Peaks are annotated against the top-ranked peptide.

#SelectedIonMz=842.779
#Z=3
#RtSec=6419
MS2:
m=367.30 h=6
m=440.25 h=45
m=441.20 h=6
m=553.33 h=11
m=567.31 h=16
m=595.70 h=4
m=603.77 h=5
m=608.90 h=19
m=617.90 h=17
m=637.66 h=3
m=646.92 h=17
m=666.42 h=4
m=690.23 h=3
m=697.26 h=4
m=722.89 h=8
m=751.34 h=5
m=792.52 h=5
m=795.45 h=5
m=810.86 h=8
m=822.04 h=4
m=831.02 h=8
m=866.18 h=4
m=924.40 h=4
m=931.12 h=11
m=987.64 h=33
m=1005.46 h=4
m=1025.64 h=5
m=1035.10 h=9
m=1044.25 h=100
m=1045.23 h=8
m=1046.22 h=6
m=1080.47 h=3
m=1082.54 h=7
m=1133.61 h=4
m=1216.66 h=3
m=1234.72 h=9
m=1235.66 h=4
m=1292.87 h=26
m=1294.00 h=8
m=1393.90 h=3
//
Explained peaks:
367.30: b1
440.25: y4
441.20: y4 M+1
553.33: y5
567.31: b7++
608.90: b8-H2O++
617.90: b8++
646.92: y12++
722.89: b10++
751.34: b11++
795.45: y7
924.40: y8
931.12: b14++
987.64: b15++
1005.46: b6
1025.64: y9
1035.10: b16-H2O++
1044.25: b16++
1080.47: y19++
1082.54: y10
1133.61: b7
1216.66: b8-H2O
1234.72: b8
1235.66: b8 M+1
1292.87: y12
1294.00: y12 M+1
1393.90: y13
Match: [TMT6plex]-HPPEWEQTPLGTEEILPPAR [very high, 99%]
Mods: a TMT 6/10/11-plex tag on the N-terminus
Chemical formula: C112[13C]4H177N28[15N]O34
Theoretical neutral mass: 2525.3117 Da
Matched intensity: 85%
From protein: Uncharacterized protein (PAPYR_652, A0ABQ8UVQ0)
Protein positions: 303-322
Species: Paratrimastix pyriformis
Observed mass: 2525.315 Da
Order not shown by the fragments: P2-E6, P9-L10, P17-R20

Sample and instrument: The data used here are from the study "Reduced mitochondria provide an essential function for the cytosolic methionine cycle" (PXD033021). Organism(s): Paratrimastix pyriformis. Sample conditions: material: cells; tmt channels: differential centrifugation subcellular fractions (LOPIT). Proteolysis: trypsin. Instrument: Orbitrap Fusion, CID. Fragments were measured at unit resolution, so match them within 0.5 m/z.